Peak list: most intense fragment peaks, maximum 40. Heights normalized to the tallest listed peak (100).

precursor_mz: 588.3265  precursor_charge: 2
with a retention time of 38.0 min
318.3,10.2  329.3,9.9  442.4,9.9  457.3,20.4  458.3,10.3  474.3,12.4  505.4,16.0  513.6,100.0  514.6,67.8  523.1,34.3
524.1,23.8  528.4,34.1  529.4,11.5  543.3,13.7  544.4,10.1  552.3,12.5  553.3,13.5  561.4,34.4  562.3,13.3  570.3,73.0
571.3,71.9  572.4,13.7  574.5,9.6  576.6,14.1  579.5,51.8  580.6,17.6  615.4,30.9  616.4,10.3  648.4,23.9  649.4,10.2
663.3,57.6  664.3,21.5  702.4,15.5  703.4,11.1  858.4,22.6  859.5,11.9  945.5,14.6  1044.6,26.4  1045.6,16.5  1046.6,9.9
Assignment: ALTTSSSPLSVL - 99%
Modified residues: none | Formula: C51H90N12O19 | Precursor error: -5.2 ppm | Share of listed intensity explained: 37% | From protein: CUGBP Elav-like family member 1 (CELF1, Q92879) | Measured neutral mass: 1174.638 Da | Specificity: one end was not made by the enzyme
Labelled peaks:
y3+	318.3
y5+	528.4
y6+	615.4
y7+	702.4
b5+	474.3
b6+	561.4
b7+	648.4
b9+	858.4
b10+	945.5
b11+	1044.6
b6-H2O+	543.3
precursor-H2O++	579.5
y5+ 13C	529.4
b6+ 13C	562.3
y6+ 13C	616.4
b7+ 13C	649.4
b9+ 13C	859.5
b11+ 13C	1045.6

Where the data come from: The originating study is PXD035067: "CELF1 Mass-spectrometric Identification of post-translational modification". Sample: Homo sapiens. The sample: strain: MCF-10A; material: cells, GFP-CELF1 immunoprecipitate gel band; genotype: overexpression of GFP-tagged wild-type CELF1; extract: chymotrypsin digest. Protein digestion was performed with chymotrypsin. Data were collected with CID fragmentation on Orbitrap Fusion Lumos. MS2 resolution: low (0.5 m/z tolerance).